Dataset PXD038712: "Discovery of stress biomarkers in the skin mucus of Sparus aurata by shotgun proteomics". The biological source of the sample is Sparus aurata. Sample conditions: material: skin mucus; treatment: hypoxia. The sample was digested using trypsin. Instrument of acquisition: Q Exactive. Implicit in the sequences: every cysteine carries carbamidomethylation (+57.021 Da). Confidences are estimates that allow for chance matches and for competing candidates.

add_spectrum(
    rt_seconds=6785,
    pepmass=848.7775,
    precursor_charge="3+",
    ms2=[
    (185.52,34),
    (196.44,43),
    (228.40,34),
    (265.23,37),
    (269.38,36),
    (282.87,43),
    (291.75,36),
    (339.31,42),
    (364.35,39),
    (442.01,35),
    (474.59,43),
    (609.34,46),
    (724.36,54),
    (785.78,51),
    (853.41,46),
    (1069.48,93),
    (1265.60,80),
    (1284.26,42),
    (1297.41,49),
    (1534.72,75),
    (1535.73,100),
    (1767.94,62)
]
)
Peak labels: {"609.34": "y5", "724.36": "y6", "853.41": "y7", "1069.48": "y9", "1265.60": "y11", "1534.72": "y14", "1535.73": "y14 13C"}
What it could be:
1. SGLPVDISKIPTAPVSEEDYSLAR, high
Modifications: none
Formula: C112H182N28O39
Theoretical neutral mass: 2543.3119 Da
Precursor mass error: -0.5 ppm
Bonds covered: 6 of 23
Taxon: Sparus aurata
Observed mass: 2543.311 Da
Order not shown by the fragments: S1-I10, P11-A13, P14-V15, S16-E17, Y20-R24